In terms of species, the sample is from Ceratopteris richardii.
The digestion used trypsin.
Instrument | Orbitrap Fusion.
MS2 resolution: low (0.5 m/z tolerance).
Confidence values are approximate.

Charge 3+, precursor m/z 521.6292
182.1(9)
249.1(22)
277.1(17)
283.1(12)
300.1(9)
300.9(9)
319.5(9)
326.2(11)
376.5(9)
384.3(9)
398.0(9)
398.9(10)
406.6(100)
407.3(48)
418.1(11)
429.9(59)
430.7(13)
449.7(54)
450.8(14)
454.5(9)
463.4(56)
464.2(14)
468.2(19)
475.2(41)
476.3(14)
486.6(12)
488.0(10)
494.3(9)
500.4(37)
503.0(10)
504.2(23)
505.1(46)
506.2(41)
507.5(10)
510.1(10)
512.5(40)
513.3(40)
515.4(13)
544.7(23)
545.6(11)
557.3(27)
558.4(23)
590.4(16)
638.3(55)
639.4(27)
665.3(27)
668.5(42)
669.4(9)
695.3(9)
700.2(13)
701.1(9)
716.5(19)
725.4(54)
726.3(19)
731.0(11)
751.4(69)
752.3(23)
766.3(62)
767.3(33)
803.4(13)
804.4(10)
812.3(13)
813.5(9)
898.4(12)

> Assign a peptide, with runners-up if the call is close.
  INRPAIM[Oxidation]IYGGTIK (99%)

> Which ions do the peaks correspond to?
y7++ 376.5
b3 384.3
b7++ 406.6
y4 418.1
y8++ 449.7
b8++ 463.4
y5 475.2
y5 13C 476.3
b9++ 544.7
y11++ 590.4
y6 638.3
y6 13C 639.4
b6 665.3
y12++ 668.5
y13++ 725.4
y7 751.4
y7 13C 752.3
b7 812.3
b7 13C 813.5
y8 898.4